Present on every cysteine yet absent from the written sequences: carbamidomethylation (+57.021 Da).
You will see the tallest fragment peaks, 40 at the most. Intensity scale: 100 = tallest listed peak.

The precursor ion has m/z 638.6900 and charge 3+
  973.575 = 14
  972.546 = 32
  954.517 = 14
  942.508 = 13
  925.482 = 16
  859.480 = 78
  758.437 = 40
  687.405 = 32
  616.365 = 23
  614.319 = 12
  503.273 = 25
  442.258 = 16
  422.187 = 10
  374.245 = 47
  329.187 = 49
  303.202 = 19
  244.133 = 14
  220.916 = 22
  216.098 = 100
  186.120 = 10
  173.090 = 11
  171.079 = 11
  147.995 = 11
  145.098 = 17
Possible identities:
1. TNILGTENVLTAAIEAGVK | 0.98
PTMs: none; Chemical formula: C83H144N22O29; Monoisotopic mass: 1913.0470 Da; Mass error: +0.6 ppm; Explained intensity: 72%; Bond coverage: 10 of 18; From protein: UDP-glucose 4-epimerase (cap4J, A0A0H2UNF8)
Labelled peaks:
ion	m/z
int(TA-CO)	145.10
int(TA)	173.09
b2	216.10
y3	303.20
b3	329.19
y4	374.25
b4	442.26
y5	503.27
y6	616.37
y7	687.41
y8	758.44
y9	859.48

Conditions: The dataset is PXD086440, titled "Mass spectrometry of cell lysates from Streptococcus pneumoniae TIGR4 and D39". Species listed for the study: Streptococcus pneumoniae TIGR4 and Streptococcus pneumoniae D39. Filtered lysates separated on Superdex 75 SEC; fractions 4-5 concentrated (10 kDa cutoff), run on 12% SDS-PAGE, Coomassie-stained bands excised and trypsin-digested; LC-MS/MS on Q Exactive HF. Recorded for this sample: strain: TIGR4; genotype: wild type; material: cell lysate; extract: size-exclusion fractions 4-5, >10 kDa, SDS-PAGE band. Cleaved with trypsin. Instrument used: Q Exactive HF.